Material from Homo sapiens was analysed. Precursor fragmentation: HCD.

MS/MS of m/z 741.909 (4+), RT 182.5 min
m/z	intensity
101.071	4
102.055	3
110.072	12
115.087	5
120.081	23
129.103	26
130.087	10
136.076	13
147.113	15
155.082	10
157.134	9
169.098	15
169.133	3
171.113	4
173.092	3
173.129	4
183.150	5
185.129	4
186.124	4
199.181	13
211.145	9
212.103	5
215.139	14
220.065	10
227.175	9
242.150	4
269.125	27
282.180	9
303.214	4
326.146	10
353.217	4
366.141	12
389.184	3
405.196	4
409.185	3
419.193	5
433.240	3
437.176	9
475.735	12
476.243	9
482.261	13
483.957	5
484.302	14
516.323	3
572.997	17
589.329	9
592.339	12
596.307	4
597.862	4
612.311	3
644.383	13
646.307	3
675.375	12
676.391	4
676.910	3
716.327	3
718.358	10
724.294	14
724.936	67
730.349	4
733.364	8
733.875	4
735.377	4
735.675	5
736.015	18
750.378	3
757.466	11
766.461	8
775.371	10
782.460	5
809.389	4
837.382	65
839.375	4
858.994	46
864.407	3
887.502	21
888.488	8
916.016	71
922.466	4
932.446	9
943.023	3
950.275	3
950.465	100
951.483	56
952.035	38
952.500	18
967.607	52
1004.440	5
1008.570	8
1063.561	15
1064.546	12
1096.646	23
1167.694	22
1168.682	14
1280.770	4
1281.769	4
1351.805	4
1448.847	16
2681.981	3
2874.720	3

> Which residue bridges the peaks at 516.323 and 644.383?
The gap is 128.060, which matches glutamine (Q), residue mass 128.059.

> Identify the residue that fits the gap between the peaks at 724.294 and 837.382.
Between the peaks lies a gap of 113.088, matching leucine or isoleucine (L/I), for which the residue mass is 113.084.

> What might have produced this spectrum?
KMEYDGILIAGGPGNPALAEPLIQNVRK
Assignment confidence: 0.99
Alternatives: none

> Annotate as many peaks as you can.
147.11: y1, 303.21: y2, 516.32: y4, 644.38: y5, 757.47: y6, 967.61: y8, 484.30: y8 2+, 1096.65: y9, 1167.69: y10, 1280.77: y11, 1351.81: y12, 1448.85: y13, 724.94: y13 2+, 858.99: y16 2+, 573.00: y16 3+, 887.50: y17 2+, 916.02: y18 2+, 389.18: b3, 724.29: b6, 837.38: b7, 419.19: b7 2+, 950.47: b8, 475.74: b8 2+, 596.31: b11 2+, 129.10: y1-H2O, 130.09: y1-NH3, 943.02: y19-NH3 2+, 932.45: b8-H2O, 809.39: a7, 922.47: a8, 155.08: internal GP, 157.13: internal IA-CO, 169.10: internal PA, 171.11: internal GI, 183.15: internal PL-CO, 185.13: internal IA, 199.18: internal IL-CO, 211.15: internal PL, 212.10: internal NP, 227.18: internal IL, 242.15: internal IQ, 269.13: internal PGN, 282.18: internal PAL, 326.15: internal GPGN, 353.22: internal PALA, 482.26: internal PALAE, 101.07: immonium Q, 102.06: immonium E, 136.08: immonium Y, 1281.77: y11 isotope

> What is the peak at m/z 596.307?
The peak at m/z 596.307 is the ion b11 2+, which here means the first 11 residues (KMEYDGILIAG), charge 2+.